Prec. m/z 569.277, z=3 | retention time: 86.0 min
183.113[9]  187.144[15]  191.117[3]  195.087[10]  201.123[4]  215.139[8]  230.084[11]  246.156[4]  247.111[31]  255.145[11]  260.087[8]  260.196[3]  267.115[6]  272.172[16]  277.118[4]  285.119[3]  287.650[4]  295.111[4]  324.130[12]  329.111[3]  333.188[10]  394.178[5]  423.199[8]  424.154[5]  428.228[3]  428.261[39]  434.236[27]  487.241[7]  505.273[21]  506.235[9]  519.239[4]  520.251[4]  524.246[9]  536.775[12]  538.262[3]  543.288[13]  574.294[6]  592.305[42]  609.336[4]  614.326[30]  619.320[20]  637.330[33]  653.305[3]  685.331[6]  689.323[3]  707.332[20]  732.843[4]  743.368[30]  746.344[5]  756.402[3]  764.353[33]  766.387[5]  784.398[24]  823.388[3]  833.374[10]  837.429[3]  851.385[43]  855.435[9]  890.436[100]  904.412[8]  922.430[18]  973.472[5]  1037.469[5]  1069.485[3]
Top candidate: GHEVTLFASGDSATSAR
Reliability: 0.99
Next best: none close
Formula: C71H112N22O27
Monoisotopic mass: 1704.8067 Da
Intensity explained: 54%
Backbone bonds with an ion: 14 of 16
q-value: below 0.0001
Organism: Chlorobaculum tepidum
Order taken from the database: G1-H2, A16-R17
Peaks accounted for: y2 (246.156), y3 (333.188), y4 (434.236), y5 (505.273), y6 (592.305), y7 (707.332), y8 (764.353), y9 (851.385), y10 (922.430), y11 (1069.485), b2 (195.087), b3 (324.130), b4 (423.199), b5 (524.246), b6 (637.330), b7 (784.398), b8 (855.435), y6-H2O (574.294), y6-H2O 2+ (287.650), y7-H2O (689.323), y8-H2O (746.344), y9-H2O (833.374), y10-H2O (904.412), b5-H2O (506.235), b6-H2O (619.320), b7-H2O (766.387), b8-H2O (837.429), a6 (609.336), a7 (756.402), VT-H2O internal (183.113), TL-CO internal (187.144), VT internal (201.123), TL internal (215.139), SGD internal (260.087)
Likely co-fragmented peptide: VM[+15.9949]FEADGVPR, 2+, precursor 568.77. Ions: b2 (247.111), y2 (272.172), b3 (394.178), y4 (428.261), y5 (543.288), y6 (614.326), y7 (743.368), y8 (890.436), y9 (1037.469)

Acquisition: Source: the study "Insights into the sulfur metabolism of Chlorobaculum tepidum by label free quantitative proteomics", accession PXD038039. Taxon: Chlorobaculum tepidum TLS. Conditions of this sample: material: whole cell lysate; time: 20 hours post incubation. Protein digestion was performed with trypsin. Peptide fragmentation: HCD.